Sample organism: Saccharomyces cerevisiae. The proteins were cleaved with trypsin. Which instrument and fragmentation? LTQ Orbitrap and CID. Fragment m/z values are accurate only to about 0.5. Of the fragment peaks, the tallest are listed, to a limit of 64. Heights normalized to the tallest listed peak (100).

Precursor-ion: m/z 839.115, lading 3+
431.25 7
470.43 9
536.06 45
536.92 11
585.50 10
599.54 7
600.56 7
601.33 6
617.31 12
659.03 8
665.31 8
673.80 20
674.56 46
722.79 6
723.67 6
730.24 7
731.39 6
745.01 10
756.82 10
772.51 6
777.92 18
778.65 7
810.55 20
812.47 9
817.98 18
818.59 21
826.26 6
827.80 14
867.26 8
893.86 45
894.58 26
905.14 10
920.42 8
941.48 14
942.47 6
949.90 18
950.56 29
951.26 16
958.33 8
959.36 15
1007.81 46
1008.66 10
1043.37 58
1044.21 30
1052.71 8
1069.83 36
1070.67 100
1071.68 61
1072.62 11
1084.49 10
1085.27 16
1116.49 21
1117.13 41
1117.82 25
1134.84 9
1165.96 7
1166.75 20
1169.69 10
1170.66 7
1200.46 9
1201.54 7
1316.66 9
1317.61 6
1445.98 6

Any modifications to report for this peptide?
Yes; oxidation on M4, a SILAC label on K18 and a SILAC label on K23.

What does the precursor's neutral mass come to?
The expression (m/z − 1.00728) × 3 evaluates to 2514.323 Da.

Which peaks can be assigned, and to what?
| m/z | ion |
|---|---|
| 431.25 | b4 |
| 470.43 | y4 |
| 536.06 | y9^2 or b11^2 |
| 585.50 | y10^2 |
| 617.31 | b6 |
| 659.03 | y11^2 |
| 673.80 | b13^2 |
| 722.79 | y12^2 |
| 730.24 | b7 |
| 745.01 | y20^3 |
| 777.92 | y21^3 |
| 893.86 | y16^2 |
| 949.90 | y17^2 or b18-18^2 |
| 958.33 | b10 |
| 959.36 | b18^2 |
| 1007.81 | y18^2 |
| 1043.37 | y19^2 |
| 1052.71 | y9-18 |
| 1070.67 | y9 |
| 1071.68 | y9+i |
| 1116.49 | y20^2 |
| 1165.96 | y21^2 |
| 1169.69 | y10 |
| 1170.66 | y10+i |
| 1316.66 | y11 |
| 1317.61 | y11+i |

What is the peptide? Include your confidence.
{"SPVM(ox)ADLNGGLQFVPELK(+4)EFTAK(+4)": "99%"}